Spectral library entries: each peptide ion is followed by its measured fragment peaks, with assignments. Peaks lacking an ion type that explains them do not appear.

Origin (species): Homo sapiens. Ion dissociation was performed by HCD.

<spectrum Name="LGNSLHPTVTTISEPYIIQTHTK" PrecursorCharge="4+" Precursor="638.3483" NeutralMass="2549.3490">
<mz>110.072 130.087 136.076 143.118 147.113 171.113 183.113 185.092 187.144 189.087 199.072 201.124 203.103 215.139 217.082 233.129 239.114 248.161 249.160 261.124 277.155 298.177 314.135 364.209 367.211 374.208 385.219 420.750 468.261 486.268 501.773 502.278 541.805 550.810 552.298 561.304 594.340 595.815 596.316 597.305 605.310 606.323 608.839 614.326 622.332 652.355 658.847 661.356 709.400 727.410 820.438 822.486 840.495 919.501 985.544 1002.539 1003.557 1020.548 1082.599 1100.612 1103.590 1121.596 1190.623 1229.659 1234.677 1303.696 1316.686 1450.755</mz>
<height>16 5 27 12 6 22 6 6 18 5 10 6 5 7 14 51 11 12 22 44 7 7 10 6 9 20 20 5 8 33 6 7 15 92 23 9 7 5 16 16 6 8 5 42 23 10 6 5 14 100 6 8 66 14 5 7 36 10 10 94 23 20 7 7 6 5 18 6</height>
<label>"imm. H" "y1-NH3" "imm. Y" "a2" "y1" "b2" "internal-SL-H2O" "internal-TT-H2O" "internal-TI-CO" "internal-SE-CO" "internal-SE-H2O" "internal-SL" "internal-TT" "internal-TI" "internal-SE" "internal-PY-CO" "internal-TH" "y2" "internal-YI-CO" "internal-PY" "internal-YI" "internal-PTV" "internal-SEP" "y6++" "y3-H2O" "internal-PYI" "y3" "y7++" "y4-H2O" "y4" "b10-H2O++" "y8++" "y9-H2O++" "y9++" "b11-H2O++" "b11++" "a6" "y21++++" "y5-H2O" "y5-NH3" "b6-NH3" "y10-H2O++" "b12-H2O++" "y5" "b6" "b13-H2O++" "y11++" "b13++" "y6-H2O" "y6" "b8" "y7-H2O" "y7" "b9" "y8-H2O" "b10-H2O" "y8" "b10" "y9-H2O" "y9" "b11-H2O" "b11" "y21++" "y10" "b12" "b13-H2O" "y11" "b14"</label>
</spectrum>
Certainty: firm, 98%

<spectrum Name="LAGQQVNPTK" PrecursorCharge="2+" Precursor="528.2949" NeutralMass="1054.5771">
<mz>129.065 129.102 130.085 147.112 157.133 185.128 186.087 199.107 212.102 230.149 242.148 248.159 257.123 314.144 327.202 342.176 345.212 370.206 398.718 407.722 413.214 427.721 441.244 442.230 459.254 463.237 471.752 498.266 558.321 668.366 669.355 686.380 694.351 797.409 814.438 854.439 871.459 942.499</mz>
<height>2 7 3 9 52 45 13 1 1 2 5 8 7 7 3 3 50 6 8 2 3 10 2 6 35 2 7 2 26 3 13 41 2 7 7 9 100 43</height>
<label>"internal-AG" "y1-H2O" "y1-NH3" "y1" "a2" "b2" "internal-GQ" "internal-PT" "internal-NP" "y2-H2O" "b3" "y2" "internal-QQ" "internal-GQQ" "y3-H2O" "internal-QVN" "y3" "b4" "y7-H2O++" "y7++" "internal-GQQV" "y8-NH3++" "y4-H2O" "y4-NH3" "y4" "y9-NH3++" "y9++" "b5" "y5" "y6-H2O" "y6-NH3" "y6" "b7-NH3" "y7-NH3" "y7" "y8-NH3" "y8" "y9"</label>
</spectrum>
Certainty: firm, 99%

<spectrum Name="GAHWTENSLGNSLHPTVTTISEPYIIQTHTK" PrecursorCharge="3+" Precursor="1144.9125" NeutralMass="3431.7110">
<mz>110.072 147.113 235.119 248.115 266.124 296.151 324.147 385.220 424.208 452.204 486.268 553.255 614.335 682.294 752.847 892.929 951.964 965.035 993.485 1050.518 1100.605 1138.920 1139.243 1158.054 1167.066 1219.137 1219.648 1316.677 1319.196 1367.655 1429.781 1440.736 1491.247 1504.698 1530.815 1575.809 1584.300 1631.876 1929.038</mz>
<height>71 5 8 56 100 8 10 11 31 48 16 34 14 10 34 10 9 14 13 13 89 27 64 10 35 14 39 50 11 14 23 13 49 15 13 10 31 26 44</height>
<label>"imm. H" "y1" "internal-HP" "b3-H2O" "b3" "internal-HW-CO" "internal-HW" "y3" "a4" "b4" "y4" "b5" "y5" "b6" "b14++" "b17-NH3++" "b18++" "y17++" "b19-H2O++" "b20-NH3++" "y9" "p-H2O+++" "p-NH3+++" "b22-H2O++" "b22++" "y22++" "y22++ iso1" "y11" "y24++" "b13" "y12" "y26++" "y27++" "b14" "y13" "y28-NH3++" "y28++" "y14" "y17"</label>
</spectrum>
Certainty: firm, 99%

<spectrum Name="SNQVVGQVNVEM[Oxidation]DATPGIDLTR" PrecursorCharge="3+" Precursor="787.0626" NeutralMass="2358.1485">
<mz>101.072 102.056 155.083 171.114 173.093 175.120 186.089 186.125 187.073 187.146 200.141 201.125 202.084 214.120 215.140 228.136 229.120 243.111 244.131 263.071 276.168 277.088 285.158 286.141 302.148 313.116 330.143 343.163 374.104 384.226 386.224 389.253 392.114 399.201 401.217 411.201 412.186 429.212 435.158 436.748 500.287 504.282 510.272 511.254 528.281 585.305 617.365 674.388 696.337 713.368 771.441 812.432 872.490 926.482 943.527 1025.544 1058.556 1141.595 1205.594 1270.637 1316.626 1334.639</mz>
<height>23 4 4 2 23 8 6 3 2 3 3 4 8 7 2 5 3 4 5 4 2 2 7 2 2 4 32 3 5 3 27 8 3 2 4 3 6 28 2 2 2 10 2 4 12 5 3 12 2 4 100 5 23 2 10 3 12 3 7 4 3 9</height>
<label>"imm. Q" "imm. E" "internal-PG" "internal-GI" "internal-AT" "y1" "internal-GQ" "y3-H2O++" "internal-DA" "internal-LT-CO" "internal-QV-CO" "internal-VE-CO" "b2" "internal-VN" "internal-LT" "internal-QV" "internal-VE" "internal-NQ" "y4-NH3++" "internal-M[Oxidation]D" "y2" "internal-EM[Oxidation]" "internal-VGQ" "internal-GID" "a3" "b3-NH3" "b3" "internal-NVE" "internal-EM[Oxidation]D-H2O" "internal-QVVG" "y7++" "y3" "internal-EM[Oxidation]D" "internal-GQVN" "a4" "b4-H2O" "b4-NH3" "b4" "internal-M[Oxidation]DAT" "y8++" "a5" "y4" "b5-H2O" "b5-NH3" "b5" "b6" "y5" "y6" "b7-NH3" "b7" "y7" "b8" "y8" "b9" "y9" "b10" "y10" "y11-CH4SO" "y11" "y12-CH4SO" "y12-H2O" "y12"</label>
</spectrum>
Certainty: firm, 99%

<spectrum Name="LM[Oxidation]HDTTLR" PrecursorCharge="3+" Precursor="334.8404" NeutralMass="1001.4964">
<mz>110.072 158.093 175.119 195.129 197.129 199.597 253.093 257.109 271.176 285.102 288.204 298.629 307.634 328.836 362.692 371.695 389.251 398.185 400.128 413.215 436.208 445.213 490.299 513.207 587.316 605.326 742.383</mz>
<height>30 6 60 5 5 6 7 25 6 25 86 8 6 7 5 44 97 5 8 79 33 100 68 4 17 81 8</height>
<label>"imm. H" "y1-NH3" "y1" "y3++" "b2-CH4SO" "b3++" "internal-HD" "b4++" "y2-NH3" "internal-M[Oxidation]H" "y2" "b5-H2O++" "b5++" "p-H2O+++" "y6-H2O++" "y6++" "y3" "b3" "internal-M[Oxidation]HD" "y7-CH4SO++" "y7-H2O++" "y7++" "y4" "b4" "y5-H2O" "y5" "y6"</label>
</spectrum>
Certainty: firm, 99%

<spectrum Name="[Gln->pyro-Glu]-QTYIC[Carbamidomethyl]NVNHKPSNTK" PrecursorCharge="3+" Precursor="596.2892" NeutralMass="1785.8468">
<mz>129.102 130.086 133.043 136.075 147.113 185.092 213.086 230.149 248.160 313.187 358.139 374.149 376.150 380.204 406.225 431.227 461.241 463.247 489.236 512.783 528.280 546.287 569.800 640.810 641.303 649.815 674.383 706.358 811.440</mz>
<height>35 10 9 100 24 10 4 6 23 13 8 6 7 4 5 9 6 6 4 4 6 52 17 10 26 50 16 25 8</height>
<label>"y1-H2O" "y1-NH3" "imm. C(cam)" "imm. Y" "y1" "a2" "b2" "y2-H2O" "y2" "internal-KPS" "b3-H2O" "internal-C[Carbamidomethyl]NV" "b3" "internal-NHK" "y7++" "y4-H2O" "a4" "y8++" "b4" "y9++" "y5-H2O" "y5" "y10++" "y11-H2O++" "y11-NH3++" "y11++" "y6" "y12++" "y7"</label>
</spectrum>
Certainty: firm, 99%